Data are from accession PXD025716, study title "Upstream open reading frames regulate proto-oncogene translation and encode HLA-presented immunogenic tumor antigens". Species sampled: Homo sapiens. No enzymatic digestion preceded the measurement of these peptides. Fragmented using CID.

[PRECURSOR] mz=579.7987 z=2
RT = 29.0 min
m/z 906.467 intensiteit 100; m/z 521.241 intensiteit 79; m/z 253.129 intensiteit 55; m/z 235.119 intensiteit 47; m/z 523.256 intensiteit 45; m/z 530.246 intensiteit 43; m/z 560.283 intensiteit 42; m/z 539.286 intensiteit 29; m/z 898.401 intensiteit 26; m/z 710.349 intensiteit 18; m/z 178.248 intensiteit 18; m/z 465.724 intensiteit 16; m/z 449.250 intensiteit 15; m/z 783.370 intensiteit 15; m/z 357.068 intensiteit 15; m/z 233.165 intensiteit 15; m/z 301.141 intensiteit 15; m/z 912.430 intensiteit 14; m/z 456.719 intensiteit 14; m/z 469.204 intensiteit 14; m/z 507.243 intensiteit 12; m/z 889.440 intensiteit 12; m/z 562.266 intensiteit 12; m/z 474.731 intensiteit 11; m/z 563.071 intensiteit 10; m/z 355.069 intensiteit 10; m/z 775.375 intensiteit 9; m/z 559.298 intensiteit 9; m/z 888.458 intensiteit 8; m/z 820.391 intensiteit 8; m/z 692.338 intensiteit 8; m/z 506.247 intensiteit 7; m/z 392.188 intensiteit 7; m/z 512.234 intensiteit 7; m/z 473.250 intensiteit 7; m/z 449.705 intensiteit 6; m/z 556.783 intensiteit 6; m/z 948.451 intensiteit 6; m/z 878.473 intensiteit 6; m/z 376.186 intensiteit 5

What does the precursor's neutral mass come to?
It comes to 1157.583 Da, via (m/z − 1.00728) × 2.

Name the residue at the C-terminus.
Histidine, symbol H.

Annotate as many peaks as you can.
253.129 is y2; 449.250 is y4; 692.338 is y6; 820.391 is y7; 948.451 is y8; 474.731 is y8++; 523.256 is y9++; 710.349 is b6; 906.467 is b8; 235.119 is y2-H2O; 560.283 is y5-NH3; 465.724 is y8-H2O++; 888.458 is b8-H2O; 889.440 is b8-NH3; 878.473 is a8; 469.204 is internal PQQD

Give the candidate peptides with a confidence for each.
LPQQDQPVPH
Chance of being right: 99%
Runners-up: none in contention
Probably mixed in: FLDNERHEV (2+, m/z 579.78): 376.186 is b3; 775.375 is b6; 783.370 is y6; 898.401 is y7; 912.430 is b7